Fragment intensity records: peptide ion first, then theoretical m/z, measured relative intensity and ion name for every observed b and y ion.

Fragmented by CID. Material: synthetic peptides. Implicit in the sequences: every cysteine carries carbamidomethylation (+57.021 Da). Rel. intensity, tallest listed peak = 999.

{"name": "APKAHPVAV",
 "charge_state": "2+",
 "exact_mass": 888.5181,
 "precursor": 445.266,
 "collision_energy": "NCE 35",
 "peak_list": [[169.097, 50, "b2"], [189.123, 100, "y2"], [253.148, 20, "b5++"], [297.192, 20, "b3"], [301.674, 30, "b6++"], [351.208, 749, "b7++"], [361.221, 110, "y7++"], [368.229, 20, "b4"], [385.245, 320, "y4"], [386.727, 999, "b8++"], [409.748, 150, "y8++"], [505.288, 350, "b5"], [522.303, 20, "y5"], [593.341, 30, "y6"], [701.409, 210, "b7"], [721.436, 50, "y7"], [772.446, 20, "b8"]]}

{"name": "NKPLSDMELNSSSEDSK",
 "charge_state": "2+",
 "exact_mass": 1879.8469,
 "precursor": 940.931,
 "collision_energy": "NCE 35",
 "peak_list": [[349.172, 40, "y3"], [453.282, 20, "b4"], [478.214, 20, "y4"], [540.314, 20, "b5"], [565.246, 60, "y5"], [652.278, 70, "y6"], [655.341, 100, "b6"], [739.310, 160, "y7"], [771.335, 10, "y14++"], [786.381, 90, "b7"], [819.862, 729, "y15++"], [824.362, 20, "b15++"], [853.353, 190, "y8"], [883.909, 110, "y16++"], [915.424, 120, "b8"], [966.437, 190, "y9"], [1028.508, 150, "b9"], [1095.480, 110, "y10"], [1142.551, 100, "b10"], [1226.521, 230, "y11"], [1229.583, 50, "b11"], [1316.615, 40, "b12"], [1341.547, 120, "y12"], [1403.647, 20, "b13"], [1428.579, 210, "y13"], [1532.690, 50, "b14"], [1541.664, 30, "y14"], [1638.716, 999, "y15"], [1647.717, 240, "b15"]]}

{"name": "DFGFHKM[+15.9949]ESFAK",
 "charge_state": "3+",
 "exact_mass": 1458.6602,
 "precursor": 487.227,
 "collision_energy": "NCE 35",
 "peak_list": [[218.150, 10, "y2"], [263.103, 60, "b2"], [320.124, 20, "b3"], [365.218, 10, "y3"], [428.715, 40, "y7++"], [452.250, 30, "y4"], [467.193, 10, "b4"], [497.245, 40, "y8++"], [570.779, 60, "y9++"], [581.293, 40, "y5"], [599.290, 999, "y10++"], [604.251, 20, "b5"], [657.285, 40, "b11++"], [672.824, 30, "y11++"], [728.328, 20, "y6"]]}

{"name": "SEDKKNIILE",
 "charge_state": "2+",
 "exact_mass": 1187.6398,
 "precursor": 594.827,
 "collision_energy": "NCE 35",
 "peak_list": [[217.082, 162, "b2"], [261.145, 309, "y2"], [294.653, 29, "b5++"], [332.109, 103, "b3"], [351.674, 15, "b6++"], [365.229, 29, "y6++"], [374.229, 132, "y3"], [408.217, 44, "b7++"], [429.276, 147, "y7++"], [460.204, 73, "b4"], [464.759, 588, "b8++"], [486.790, 514, "y8++"], [487.313, 191, "y4"], [521.301, 925, "b9++"], [551.311, 397, "y9++"], [588.299, 176, "b5"], [601.356, 15, "y5"], [702.342, 103, "b6"], [729.451, 162, "y6"], [815.426, 353, "b7"], [857.545, 147, "y7"], [928.510, 999, "b8"], [972.572, 132, "y8"], [1041.594, 59, "b9"]]}

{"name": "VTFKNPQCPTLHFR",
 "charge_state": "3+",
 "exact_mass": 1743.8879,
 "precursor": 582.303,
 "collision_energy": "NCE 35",
 "peak_list": [[201.123, 60, "b2"], [322.187, 30, "y2"], [344.195, 10, "b6++"], [385.719, 170, "y6++"], [408.224, 40, "b7++"], [459.246, 110, "y3"], [465.734, 90, "y7++"], [476.287, 30, "b4"], [488.239, 80, "b8++"], [529.764, 10, "y8++"], [572.330, 90, "y4"], [590.330, 40, "b5"], [635.311, 100, "y10++"], [673.378, 40, "y5"], [699.359, 140, "y11++"], [712.361, 30, "b12++"], [770.431, 450, "y6"], [772.893, 999, "y12++"], [785.895, 20, "b13++"], [815.441, 90, "b7"], [823.417, 310, "y13++"], [930.461, 130, "y7"], [975.472, 50, "b8"], [1155.573, 20, "y9"]]}

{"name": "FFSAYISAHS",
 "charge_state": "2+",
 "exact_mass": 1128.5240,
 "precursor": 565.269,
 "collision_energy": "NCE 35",
 "peak_list": [[243.109, 20, "y2"], [295.144, 360, "b2"], [314.146, 30, "y3"], [382.176, 50, "b3"], [401.178, 330, "y4"], [418.201, 20, "y8++"], [453.213, 100, "b4"], [491.735, 80, "y9++"], [512.748, 779, "b9++"], [514.262, 320, "y5"], [616.277, 90, "b5"], [677.325, 320, "y6"], [729.361, 220, "b6"], [748.362, 110, "y7"], [816.393, 20, "b7"], [835.394, 999, "y8"], [887.430, 40, "b8"]]}

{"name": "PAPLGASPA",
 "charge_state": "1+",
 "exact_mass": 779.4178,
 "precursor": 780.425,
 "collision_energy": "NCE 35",
 "peak_list": [[266.150, 10, "b3"], [379.234, 110, "b4"], [402.198, 10, "y5"], [436.255, 80, "b5"], [507.293, 310, "b6"], [594.325, 999, "b7"], [612.335, 779, "y7"], [691.377, 90, "b8"]]}

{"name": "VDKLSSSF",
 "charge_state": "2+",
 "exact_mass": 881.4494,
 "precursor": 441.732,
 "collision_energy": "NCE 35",
 "peak_list": [[166.086, 609, "y1"], [215.103, 400, "b2"], [228.644, 20, "b4++"], [253.118, 260, "y2"], [340.150, 260, "y3"], [343.198, 100, "b3"], [359.193, 70, "b7++"], [392.198, 70, "y7++"], [427.182, 210, "y4"], [456.282, 190, "b4"], [540.266, 190, "y5"], [543.314, 430, "b5"], [630.346, 180, "b6"], [668.361, 999, "y6"], [717.378, 659, "b7"], [783.388, 539, "y7"]]}

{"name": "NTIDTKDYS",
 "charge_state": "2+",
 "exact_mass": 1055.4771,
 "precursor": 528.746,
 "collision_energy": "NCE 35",
 "peak_list": [[216.098, 390, "b2"], [269.113, 50, "y2"], [329.182, 240, "b3"], [384.140, 20, "y3"], [394.693, 10, "b7++"], [421.201, 70, "y7++"], [444.209, 200, "b4"], [471.724, 80, "y8++"], [476.225, 320, "b8++"], [512.235, 120, "y4"], [545.257, 40, "b5"], [613.283, 150, "y5"], [673.352, 30, "b6"], [728.310, 999, "y6"], [788.378, 150, "b7"], [841.394, 929, "y7"], [942.441, 10, "y8"], [951.442, 290, "b8"]]}

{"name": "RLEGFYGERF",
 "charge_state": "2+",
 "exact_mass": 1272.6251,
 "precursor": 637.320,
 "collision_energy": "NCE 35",
 "peak_list": [[270.192, 40, "b2"], [322.187, 130, "y2"], [383.698, 10, "b6++"], [399.235, 160, "b3"], [409.695, 10, "y6++"], [438.206, 20, "y7++"], [451.230, 20, "y3"], [456.257, 60, "b4"], [476.730, 20, "b8++"], [502.727, 20, "y8++"], [508.251, 50, "y4"], [554.780, 999, "b9++"], [559.269, 20, "y9++"], [603.325, 100, "b5"], [671.315, 40, "y5"], [766.388, 120, "b6"], [818.383, 20, "y6"], [823.410, 70, "b7"], [875.405, 230, "y7"], [952.452, 220, "b8"], [1004.447, 60, "y8"], [1108.553, 20, "b9"], [1117.531, 70, "y9"]]}

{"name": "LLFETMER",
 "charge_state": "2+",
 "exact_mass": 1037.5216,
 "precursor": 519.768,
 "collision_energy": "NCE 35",
 "peak_list": [[175.119, 10, "y1"], [227.175, 220, "b2"], [304.162, 30, "y2"], [374.244, 80, "b3"], [406.684, 140, "y6++"], [435.202, 70, "y3"], [463.226, 30, "y7++"], [503.286, 70, "b4"], [536.250, 140, "y4"], [604.334, 20, "b5"], [665.292, 180, "y5"], [735.375, 10, "b6"], [812.361, 999, "y6"], [864.417, 20, "b7"], [925.445, 30, "y7"]]}